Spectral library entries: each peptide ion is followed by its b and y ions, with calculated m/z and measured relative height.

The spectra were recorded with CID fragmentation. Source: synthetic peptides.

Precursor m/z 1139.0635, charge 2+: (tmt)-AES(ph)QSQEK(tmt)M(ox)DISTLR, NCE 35
```
389.251:4.0 "y3"
430.250:19.0 "b2"
476.283:11.0 "y4"
589.367:100.0 "y5"
597.248:5.0 "b3"
604.847:2.0 "y8 2+"
669.368:8.0 "y9 2+"
704.394:10.0 "y6"
713.853:5.0 "b8 2+"
725.307:4.0 "b4"
733.398:4.0 "y10 2+"
776.914:10.0 "y11 2+"
787.370:15.0 "b9 2+"
812.339:10.0 "b5"
840.943:11.0 "y12 2+"
844.884:15.0 "b10 2+"
851.429:12.0 "y7"
901.426:17.0 "b11 2+"
924.442:23.0 "y13 2+"
940.397:16.0 "b6"
988.964:91.0 "y14 2+"
995.466:15.0 "b13 2+"
1052.008:31.0 "b14 2+"
1069.440:45.0 "b7"
1208.687:29.0 "y8"
1337.730:15.0 "y9"
1426.698:7.0 "b8"
1465.788:7.0 "y10"
1552.820:10.0 "y11"
1573.733:6.0 "b9"
1680.879:9.0 "y12"
1688.760:23.0 "b10"
1801.844:8.0 "b11"
1847.877:4.0 "y13"
1989.924:1.0 "b13"
```

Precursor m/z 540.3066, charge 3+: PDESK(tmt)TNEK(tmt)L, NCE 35
```
213.087:27.7 "b2"
245.184:3.1 "y2 2+"
342.130:24.6 "b3"
393.713:55.4 "b5 2+"
417.250:4.6 "y5 2+"
429.162:10.8 "b4"
444.237:30.8 "b6 2+"
489.360:100.0 "y2"
501.259:49.2 "b7 2+"
565.780:21.5 "b8 2+"
595.879:35.4 "y6 2+"
618.402:80.0 "y3"
639.395:63.1 "y7 2+"
703.916:56.9 "y8 2+"
732.445:55.4 "y4"
744.409:4.6 "b9 2+"
761.430:63.1 "y9 2+"
786.419:6.2 "b5"
833.493:41.5 "y5"
887.467:3.1 "b6"
```

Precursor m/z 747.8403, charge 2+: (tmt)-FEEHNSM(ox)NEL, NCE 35
```
377.239:1.0 "b1"
443.716:3.0 "b5 2+"
487.232:3.0 "b6 2+"
506.281:6.0 "b2"
522.223:1.0 "y4"
559.725:1.0 "y9 2+"
560.750:13.0 "b7 2+"
609.255:5.0 "y5"
617.772:21.0 "b8 2+"
635.324:8.0 "b3"
682.293:100.0 "b9 2+"
723.298:4.0 "y6"
772.383:12.0 "b4"
860.357:3.0 "y7"
886.426:11.0 "b5"
973.458:5.0 "b6"
989.399:2.0 "y8"
1120.493:3.0 "b7"
```

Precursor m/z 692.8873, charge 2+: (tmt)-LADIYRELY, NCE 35
```
295.165:1.0 "y2"
343.254:10.0 "b1"
414.291:8.0 "b2"
481.287:18.0 "b6 2+"
529.318:97.0 "b3"
545.808:32.0 "b7 2+"
580.309:4.0 "y4"
602.350:32.0 "b8 2+"
642.402:19.0 "b4"
743.372:6.0 "y5"
805.466:11.0 "b5"
856.456:100.0 "y6"
971.483:12.0 "y7"
1042.520:24.0 "y8"
```

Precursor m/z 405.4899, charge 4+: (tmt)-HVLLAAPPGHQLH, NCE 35
```
156.077:6.0 "y1"
199.113:3.0 "y3 2+"
233.652:9.0 "b2 2+"
262.473:2.0 "y7 3+"
267.643:5.0 "y4 2+"
290.194:44.0 "b3 2+"
309.831:1.0 "y9 3+"
344.680:4.0 "y6 2+"
346.736:27.0 "b4 2+"
347.526:31.0 "y10 3+"
367.229:18.0 "b1"
382.255:32.0 "b5 2+"
385.221:9.0 "y11 3+"
393.206:65.0 "y7 2+"
397.219:3.0 "y3"
417.774:16.0 "b6 2+"
428.725:39.0 "y8 2+"
450.933:3.0 "b11 3+"
464.243:49.0 "y9 2+"
466.298:52.0 "b2"
488.628:3.0 "b12 3+"
520.785:100.0 "y10 2+"
534.278:3.0 "y4"
577.327:8.0 "y11 2+"
579.382:27.0 "b3"
591.300:3.0 "y5"
688.353:10.0 "y6"
692.466:2.0 "b4"
785.405:9.0 "y7"
834.540:2.0 "b6"
```

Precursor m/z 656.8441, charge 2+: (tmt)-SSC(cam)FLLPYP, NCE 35
```
279.134:1.0 "y2"
376.187:38.0 "y3"
489.271:6.0 "y4"
602.355:1.0 "y5"
711.333:1.0 "b4"
824.417:10.0 "b5"
937.501:100.0 "b6"
1197.618:8.0 "b8"
```

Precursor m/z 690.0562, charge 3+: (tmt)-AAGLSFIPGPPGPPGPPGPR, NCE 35
```
513.280:9.0 "y11 2+"
590.317:100.0 "y13 2+"
629.382:1.0 "b5"
646.859:1.0 "y14 2+"
774.426:1.0 "y8"
776.450:7.0 "b6"
889.534:36.0 "b7"
928.500:1.0 "y10"
1025.553:1.0 "y11"
1043.609:2.0 "b9"
1179.627:6.0 "y13"
```

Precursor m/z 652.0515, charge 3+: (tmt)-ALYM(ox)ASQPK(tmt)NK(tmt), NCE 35
```
472.818:100.0 "y4 2+"
615.882:66.7 "y7 2+"
795.427:33.3 "b5"
944.629:33.3 "y4"
```